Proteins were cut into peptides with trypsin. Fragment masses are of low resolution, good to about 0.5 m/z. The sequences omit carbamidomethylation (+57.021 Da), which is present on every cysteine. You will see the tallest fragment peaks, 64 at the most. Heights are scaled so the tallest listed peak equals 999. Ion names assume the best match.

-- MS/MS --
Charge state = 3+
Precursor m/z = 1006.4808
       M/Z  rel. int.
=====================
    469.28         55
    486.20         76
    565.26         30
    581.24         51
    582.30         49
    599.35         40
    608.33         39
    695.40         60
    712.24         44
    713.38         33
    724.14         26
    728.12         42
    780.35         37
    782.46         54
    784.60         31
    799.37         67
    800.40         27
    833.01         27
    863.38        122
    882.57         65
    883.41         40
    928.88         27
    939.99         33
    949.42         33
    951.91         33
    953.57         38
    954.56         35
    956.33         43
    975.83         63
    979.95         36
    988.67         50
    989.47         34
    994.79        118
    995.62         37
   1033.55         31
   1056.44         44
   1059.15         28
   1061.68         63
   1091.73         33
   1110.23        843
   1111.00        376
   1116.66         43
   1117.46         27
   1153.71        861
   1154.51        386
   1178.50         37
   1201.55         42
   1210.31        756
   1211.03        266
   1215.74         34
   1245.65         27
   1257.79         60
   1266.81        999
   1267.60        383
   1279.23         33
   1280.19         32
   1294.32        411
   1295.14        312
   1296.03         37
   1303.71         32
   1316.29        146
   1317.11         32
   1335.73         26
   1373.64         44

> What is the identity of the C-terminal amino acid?
Arginine [R].

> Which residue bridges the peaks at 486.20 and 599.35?
The difference is 113.15, which corresponds to leucine or isoleucine (L/I), residue mass 113.08.

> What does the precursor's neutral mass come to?
Result 3016.421 Da; calc: (m/z − 1.00728) × 3.

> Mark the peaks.
1266.81 (y22^2+), 1153.71 (y20^2+), 1110.23 (y19^2+), 1210.31 (y21^2+), 1316.29 (y23^2+), 486.20 (b5), 799.37 (b8), 882.57 (y14^2+), 1061.68 (y18^2+), 695.40 (b7-NH3), 599.35 (b6), 608.33 (y5), 953.57 (b10), 939.99 (y15^2+), 1033.55 (y8), 800.40 (b8 isotope)

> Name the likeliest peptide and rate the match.
SANNVILSPGDADGFIRPCYFDSAFQR
Assignment confidence: 0.99

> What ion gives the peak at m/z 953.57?
The signal at m/z 953.57 is annotated b10: the first 10 residues (SANNVILSPG), charge 1+.